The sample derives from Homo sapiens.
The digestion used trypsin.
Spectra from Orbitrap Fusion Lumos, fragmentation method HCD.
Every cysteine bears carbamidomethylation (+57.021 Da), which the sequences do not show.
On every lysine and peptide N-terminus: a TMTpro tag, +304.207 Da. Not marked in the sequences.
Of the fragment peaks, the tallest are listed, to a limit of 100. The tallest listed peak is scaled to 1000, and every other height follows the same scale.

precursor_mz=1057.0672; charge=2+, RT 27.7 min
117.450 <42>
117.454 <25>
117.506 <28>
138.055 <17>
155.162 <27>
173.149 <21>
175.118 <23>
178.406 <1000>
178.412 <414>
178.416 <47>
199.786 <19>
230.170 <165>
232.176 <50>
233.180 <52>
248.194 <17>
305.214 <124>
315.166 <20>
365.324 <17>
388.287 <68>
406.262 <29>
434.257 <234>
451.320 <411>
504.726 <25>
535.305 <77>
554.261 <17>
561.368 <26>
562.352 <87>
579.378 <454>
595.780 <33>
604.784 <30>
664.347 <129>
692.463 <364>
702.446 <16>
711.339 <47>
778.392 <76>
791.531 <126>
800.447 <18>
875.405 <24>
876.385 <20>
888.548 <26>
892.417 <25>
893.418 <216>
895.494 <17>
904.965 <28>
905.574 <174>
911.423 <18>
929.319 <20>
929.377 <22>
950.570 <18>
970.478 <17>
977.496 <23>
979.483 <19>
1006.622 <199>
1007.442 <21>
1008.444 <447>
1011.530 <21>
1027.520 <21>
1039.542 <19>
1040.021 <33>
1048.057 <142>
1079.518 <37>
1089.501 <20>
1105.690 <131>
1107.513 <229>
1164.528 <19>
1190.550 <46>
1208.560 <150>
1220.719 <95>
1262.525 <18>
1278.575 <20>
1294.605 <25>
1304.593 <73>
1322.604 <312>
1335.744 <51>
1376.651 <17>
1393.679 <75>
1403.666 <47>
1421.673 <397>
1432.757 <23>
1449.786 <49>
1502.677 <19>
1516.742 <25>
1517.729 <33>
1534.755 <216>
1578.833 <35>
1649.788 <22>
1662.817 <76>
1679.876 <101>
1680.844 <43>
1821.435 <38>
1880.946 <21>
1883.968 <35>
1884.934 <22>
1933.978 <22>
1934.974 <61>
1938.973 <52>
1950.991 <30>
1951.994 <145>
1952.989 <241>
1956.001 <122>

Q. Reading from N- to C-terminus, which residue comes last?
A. Lysine, i.e. K.

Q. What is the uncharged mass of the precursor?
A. Subtract 1.00728 from the m/z and multiply the result by 2: 2112.120 Da.

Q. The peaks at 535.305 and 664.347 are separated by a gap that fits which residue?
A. The step is 129.042; glutamate (E) has residue mass 129.043 and matches it.

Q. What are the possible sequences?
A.
#1 ETENDDVTNVIQK, probability 99%

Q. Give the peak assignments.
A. 305.214 (intact tag), 315.166 (VTN internal), 406.262 (a1), 434.257 (b1), 451.320 (y1), 535.305 (b2), 561.368 (y2-H2O), 562.352 (y2-NH3), 579.378 (y2), 664.347 (b3), 692.463 (y3), 778.392 (b4), 791.531 (y4), 875.405 (b5-H2O), 876.385 (b5-NH3), 888.548 (y5-NH3), 893.418 (b5), 905.574 (y5), 1006.622 (y6), 1008.444 (b6), 1048.057 (parent-H2O++), 1079.518 (a7), 1089.501 (b7-H2O), 1105.690 (y7), 1107.513 (b7), 1190.550 (b8-H2O), 1208.560 (b8), 1220.719 (y8), 1294.605 (a9), 1304.593 (b9-H2O), 1322.604 (b9), 1335.744 (y9), 1393.679 (a10), 1403.666 (b10-H2O), 1421.673 (b10), 1432.757 (y10-NH3), 1449.786 (y10), 1516.742 (b11-H2O), 1517.729 (b11-NH3), 1534.755 (b11), 1578.833 (y11), 1662.817 (b12), 1679.876 (y12)

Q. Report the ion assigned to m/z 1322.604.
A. The identity of the m/z 1322.604 peak is b9: the first 9 residues (ETENDDVTN), charge 1+.